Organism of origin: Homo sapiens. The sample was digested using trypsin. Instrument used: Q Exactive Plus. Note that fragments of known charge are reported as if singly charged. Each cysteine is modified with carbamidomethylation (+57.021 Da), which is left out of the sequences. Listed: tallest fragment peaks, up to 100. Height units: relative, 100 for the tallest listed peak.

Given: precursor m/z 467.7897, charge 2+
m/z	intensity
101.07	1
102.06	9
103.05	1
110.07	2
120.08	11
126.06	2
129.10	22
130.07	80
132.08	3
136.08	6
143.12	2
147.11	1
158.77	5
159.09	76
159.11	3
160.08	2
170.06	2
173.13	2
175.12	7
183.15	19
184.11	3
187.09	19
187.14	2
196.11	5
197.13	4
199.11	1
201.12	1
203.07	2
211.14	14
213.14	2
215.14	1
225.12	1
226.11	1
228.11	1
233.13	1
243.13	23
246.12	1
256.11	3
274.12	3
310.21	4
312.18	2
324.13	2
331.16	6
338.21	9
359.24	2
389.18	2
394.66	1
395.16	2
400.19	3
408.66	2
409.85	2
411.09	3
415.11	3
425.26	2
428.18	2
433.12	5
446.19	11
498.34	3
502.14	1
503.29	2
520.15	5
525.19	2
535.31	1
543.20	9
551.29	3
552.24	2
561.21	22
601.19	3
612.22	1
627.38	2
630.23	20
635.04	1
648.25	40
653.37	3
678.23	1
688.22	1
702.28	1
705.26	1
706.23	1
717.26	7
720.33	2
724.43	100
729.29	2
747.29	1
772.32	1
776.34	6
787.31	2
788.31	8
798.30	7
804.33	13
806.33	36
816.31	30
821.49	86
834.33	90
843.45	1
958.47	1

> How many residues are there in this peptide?
A total of 8 residues.

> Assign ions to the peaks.
175.12 is y1 | 498.34 is y4 | 627.38 is y5 | 724.43 is y6 | 821.49 is y7 | 211.14 is b2 | 183.15 is a2 | 102.06 is imm E

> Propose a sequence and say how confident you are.
LPPELIPR
Certainty: high

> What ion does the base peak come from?
The ion y6 accounts for m/z 724.43: the last 6 residues (PELIPR), charge 1+.

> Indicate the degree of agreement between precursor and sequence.
Against the calculated m/z of 467.7897, the error is +0.1 ppm.